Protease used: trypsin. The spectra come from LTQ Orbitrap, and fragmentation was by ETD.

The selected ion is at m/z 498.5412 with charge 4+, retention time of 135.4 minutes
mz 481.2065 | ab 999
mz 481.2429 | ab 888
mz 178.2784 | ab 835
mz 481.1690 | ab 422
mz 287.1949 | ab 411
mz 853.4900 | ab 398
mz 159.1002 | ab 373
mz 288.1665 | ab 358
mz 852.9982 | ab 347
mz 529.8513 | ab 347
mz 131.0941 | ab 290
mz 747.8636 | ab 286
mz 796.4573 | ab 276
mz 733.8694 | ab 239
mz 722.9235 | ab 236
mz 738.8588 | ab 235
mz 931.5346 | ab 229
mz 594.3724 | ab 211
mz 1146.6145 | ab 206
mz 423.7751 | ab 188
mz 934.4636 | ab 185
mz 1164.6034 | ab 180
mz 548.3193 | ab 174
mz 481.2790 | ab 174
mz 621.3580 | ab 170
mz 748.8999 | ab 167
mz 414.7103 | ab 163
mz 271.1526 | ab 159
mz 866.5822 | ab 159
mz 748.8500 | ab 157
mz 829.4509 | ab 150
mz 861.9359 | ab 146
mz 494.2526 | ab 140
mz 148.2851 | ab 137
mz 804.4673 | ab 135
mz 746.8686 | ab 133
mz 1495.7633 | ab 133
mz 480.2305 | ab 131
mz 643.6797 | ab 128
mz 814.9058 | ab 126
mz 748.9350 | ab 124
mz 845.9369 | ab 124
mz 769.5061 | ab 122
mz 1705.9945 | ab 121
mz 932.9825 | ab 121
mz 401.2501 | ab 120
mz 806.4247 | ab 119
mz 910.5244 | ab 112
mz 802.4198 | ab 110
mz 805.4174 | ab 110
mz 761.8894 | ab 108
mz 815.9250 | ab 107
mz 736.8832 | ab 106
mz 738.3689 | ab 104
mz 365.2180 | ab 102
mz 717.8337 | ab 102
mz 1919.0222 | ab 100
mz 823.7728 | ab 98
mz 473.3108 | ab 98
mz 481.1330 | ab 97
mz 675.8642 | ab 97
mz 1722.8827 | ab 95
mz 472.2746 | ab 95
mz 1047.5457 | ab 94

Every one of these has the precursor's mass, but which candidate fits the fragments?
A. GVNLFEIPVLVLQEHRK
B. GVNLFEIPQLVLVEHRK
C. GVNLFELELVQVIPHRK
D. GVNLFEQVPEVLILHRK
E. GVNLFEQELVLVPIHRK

Best fit: E
c and z ions matched: 12 for A, 12 for B, 12 for C, 14 for D and 19 for E.

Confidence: 99%
Explained peaks: z1 = 131.0941 | z2 = 287.1949 | c3 = 288.1665 | c4 = 401.2501 | z7++ = 423.7751 | z8++ = 473.3108 | z9++ = 529.8513 | c5 = 548.3193 | z10++ = 594.3724 | c16+++ = 621.3580 | z12++ = 722.9235 | z13++ = 796.4573 | c7 = 805.4174 | z14++ = 852.9982 | c15++ = 853.4900 | c16++ = 931.5346 | c8 = 934.4636 | c9 = 1047.5457 | c10 = 1146.6145 | z14+H = 1705.9945